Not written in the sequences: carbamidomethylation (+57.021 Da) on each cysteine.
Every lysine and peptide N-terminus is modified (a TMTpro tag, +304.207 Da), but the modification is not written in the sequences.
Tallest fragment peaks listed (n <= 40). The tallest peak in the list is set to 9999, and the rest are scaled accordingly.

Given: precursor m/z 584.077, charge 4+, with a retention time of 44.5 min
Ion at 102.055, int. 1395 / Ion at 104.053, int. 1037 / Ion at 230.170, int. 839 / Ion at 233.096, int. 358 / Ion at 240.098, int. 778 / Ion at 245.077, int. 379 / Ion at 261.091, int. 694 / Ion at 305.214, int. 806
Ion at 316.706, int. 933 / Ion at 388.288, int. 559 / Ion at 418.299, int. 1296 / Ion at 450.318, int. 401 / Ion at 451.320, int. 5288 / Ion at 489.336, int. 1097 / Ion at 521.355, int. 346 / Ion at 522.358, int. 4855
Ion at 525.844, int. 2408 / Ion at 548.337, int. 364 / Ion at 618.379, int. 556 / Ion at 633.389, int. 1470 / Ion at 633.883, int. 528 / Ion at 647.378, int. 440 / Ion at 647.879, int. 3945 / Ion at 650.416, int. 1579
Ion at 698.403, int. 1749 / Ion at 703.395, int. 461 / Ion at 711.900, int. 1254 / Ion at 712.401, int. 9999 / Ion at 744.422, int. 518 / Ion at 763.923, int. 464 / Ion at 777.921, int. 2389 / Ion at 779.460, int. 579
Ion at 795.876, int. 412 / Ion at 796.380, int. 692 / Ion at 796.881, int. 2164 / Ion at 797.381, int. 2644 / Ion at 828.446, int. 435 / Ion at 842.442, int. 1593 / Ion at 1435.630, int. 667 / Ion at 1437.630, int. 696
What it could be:
1. LAEKDEEMEQAK (high, 99%)
Elemental formula: C82[13C]21H172N18[15N]6O33S; Monoisotopic mass: 2332.2766 Da; Explained intensity: 72%; Cleavages seen: 10 of 11; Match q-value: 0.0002
Annotated peaks: 712.401 b7^2, 451.320 y1, 522.358 y2, 647.879 b6^2, 525.844 b4^2, 777.921 b8^2, 842.442 b9^2, 650.416 y3, 633.389 y3-NH3, 102.055 E immonium, 418.299 b1, 489.336 b2, 104.053 M immonium, 305.214 whole tag, 261.091 internal EM, 779.460 y4, 618.379 b3, 703.395 b7-H2O^2, 245.077 internal DE, 548.337 internal KD, 233.096 internal EM-CO

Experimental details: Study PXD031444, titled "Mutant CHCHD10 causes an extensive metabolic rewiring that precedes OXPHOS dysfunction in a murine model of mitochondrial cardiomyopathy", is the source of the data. The sample was obtained from Mus musculus. Sample details: material: heart. The peptides come from proteins digested with trypsin. Spectra were acquired by HCD fragmentation; the instrument was Orbitrap Fusion Lumos.